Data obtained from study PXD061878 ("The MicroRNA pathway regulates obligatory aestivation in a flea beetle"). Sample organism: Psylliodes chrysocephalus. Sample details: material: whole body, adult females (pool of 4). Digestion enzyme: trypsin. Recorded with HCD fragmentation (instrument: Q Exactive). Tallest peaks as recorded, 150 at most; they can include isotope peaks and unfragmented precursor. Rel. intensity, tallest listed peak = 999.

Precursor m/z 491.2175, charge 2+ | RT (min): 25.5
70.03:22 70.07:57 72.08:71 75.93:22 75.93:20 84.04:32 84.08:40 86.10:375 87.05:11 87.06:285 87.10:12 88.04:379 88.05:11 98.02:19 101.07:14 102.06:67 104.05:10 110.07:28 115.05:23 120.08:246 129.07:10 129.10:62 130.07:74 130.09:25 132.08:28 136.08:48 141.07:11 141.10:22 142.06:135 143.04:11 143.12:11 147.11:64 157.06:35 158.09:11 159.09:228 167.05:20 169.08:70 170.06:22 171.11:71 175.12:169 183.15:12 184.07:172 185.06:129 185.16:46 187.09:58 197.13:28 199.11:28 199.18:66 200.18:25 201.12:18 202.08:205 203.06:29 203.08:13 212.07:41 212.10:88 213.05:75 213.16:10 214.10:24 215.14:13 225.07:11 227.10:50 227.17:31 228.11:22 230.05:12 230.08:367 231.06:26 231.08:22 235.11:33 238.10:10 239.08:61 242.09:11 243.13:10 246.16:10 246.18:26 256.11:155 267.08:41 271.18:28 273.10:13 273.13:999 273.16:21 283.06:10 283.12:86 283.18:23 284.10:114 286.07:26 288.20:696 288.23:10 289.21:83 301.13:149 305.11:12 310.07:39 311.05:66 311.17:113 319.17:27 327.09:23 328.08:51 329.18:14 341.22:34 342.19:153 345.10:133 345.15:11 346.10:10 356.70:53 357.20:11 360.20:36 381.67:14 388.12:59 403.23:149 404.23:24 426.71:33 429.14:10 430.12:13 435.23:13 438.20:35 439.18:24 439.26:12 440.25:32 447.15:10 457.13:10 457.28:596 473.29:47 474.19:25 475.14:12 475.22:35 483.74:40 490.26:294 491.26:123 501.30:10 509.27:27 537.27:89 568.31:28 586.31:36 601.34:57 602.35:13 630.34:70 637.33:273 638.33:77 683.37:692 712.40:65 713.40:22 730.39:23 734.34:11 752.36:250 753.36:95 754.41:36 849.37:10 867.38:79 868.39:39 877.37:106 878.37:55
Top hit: NDDFSDLR
How sure: 0.99
Mods: none; Calculated mass: 980.4199 Da; Bonds covered: 6 of 7; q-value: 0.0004
Assignments:
| m/z | ion |
|---|---|
| 86.10 | imm. L/I |
| 87.06 | a1 |
| 87.10 | imm. L/I isotope |
| 88.04 | imm. D |
| 120.08 | imm. F |
| 158.09 | y1-NH3 |
| 175.12 | y1 |
| 202.08 | a2 |
| 203.08 | a2 isotope |
| 212.07 | b2-H2O |
| 213.05 | b2-NH3 |
| 230.08 | b2 |
| 231.08 | b2 isotope |
| 271.18 | y2-NH3 |
| 288.20 | y2 |
| 289.21 | y2 isotope |
| 319.17 | y5^2+ |
| 327.09 | b3-H2O |
| 328.08 | b3-NH3 |
| 345.10 | b3 |
| 403.23 | y3 |
| 404.23 | y3 isotope |
| 475.14 | b4-NH3 |
| 637.33 | y5 |
| 638.33 | y5 isotope |
| 734.34 | y6-H2O |
| 752.36 | y6 |
| 753.36 | y6 isotope |
| 849.37 | y7-H2O |
| 867.38 | y7 |
| 868.39 | y7 isotope |
Further peaks fit a co-eluting peptide: KATSIEIEQLNAR (3+), giving y2 246.16, y3 360.20, b5 501.30, y5 601.34, b6 630.34, y6 730.39